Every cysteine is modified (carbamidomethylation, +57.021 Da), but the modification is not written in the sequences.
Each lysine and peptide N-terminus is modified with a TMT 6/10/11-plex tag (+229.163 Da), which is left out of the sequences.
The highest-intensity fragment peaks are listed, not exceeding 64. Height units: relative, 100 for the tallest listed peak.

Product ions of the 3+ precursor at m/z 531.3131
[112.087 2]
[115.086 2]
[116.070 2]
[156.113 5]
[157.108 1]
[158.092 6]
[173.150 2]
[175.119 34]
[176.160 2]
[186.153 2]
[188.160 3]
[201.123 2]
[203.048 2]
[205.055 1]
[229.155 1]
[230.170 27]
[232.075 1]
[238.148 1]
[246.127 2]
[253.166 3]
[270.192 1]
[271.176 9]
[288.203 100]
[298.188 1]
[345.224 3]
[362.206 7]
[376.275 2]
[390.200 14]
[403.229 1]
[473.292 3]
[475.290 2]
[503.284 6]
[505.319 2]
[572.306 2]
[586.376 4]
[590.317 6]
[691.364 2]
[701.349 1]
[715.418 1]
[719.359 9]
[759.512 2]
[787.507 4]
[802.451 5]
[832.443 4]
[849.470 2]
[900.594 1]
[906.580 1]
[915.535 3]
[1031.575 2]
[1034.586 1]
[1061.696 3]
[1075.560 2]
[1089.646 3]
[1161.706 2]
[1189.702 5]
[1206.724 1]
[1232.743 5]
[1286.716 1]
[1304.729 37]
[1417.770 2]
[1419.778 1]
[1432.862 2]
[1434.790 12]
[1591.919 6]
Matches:
  CISELKDIR | very strong
Formula: C63[13C]8H124N16[15N]2O20S
Calculated monoisotopic mass: 1590.9169 Da
Matched intensity: 78%
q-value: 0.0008
Species: Homo sapiens
Identified fragments:
y2	288.20
b7	1304.73
y1	175.12
whole tag	230.17
b1	390.20
b4	719.36
y2-NH3	271.18
a1	362.21
prec	1591.92
b3	590.32
y1-NH3	158.09
b2	503.28
b6	1189.70
int LKD	586.38
b5	832.44
y7	1089.65
int KD	473.29
a2	475.29
a4	691.36
int IS	201.12
immonium R-NH3	112.09
a6	1161.71
b3-H2O	572.31
int ELKD	715.42
b7-H2O	1286.72
y3	403.23
b4-H2O	701.35
y1-H2O	157.11
y2-H2O	270.19

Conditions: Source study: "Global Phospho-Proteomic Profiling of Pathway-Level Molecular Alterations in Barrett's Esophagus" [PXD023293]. The sample derives from Homo sapiens. Sample details: material: esophageal biopsy; multiplexed: Barrett's esophagus, paired adjacent normal and non-Barrett's control biopsies. Protein digestion was performed with trypsin. These spectra were measured on Q Exactive HF-X. Multiply charged fragments may be listed at their singly charged m/z, since the data were charge-deconvoluted.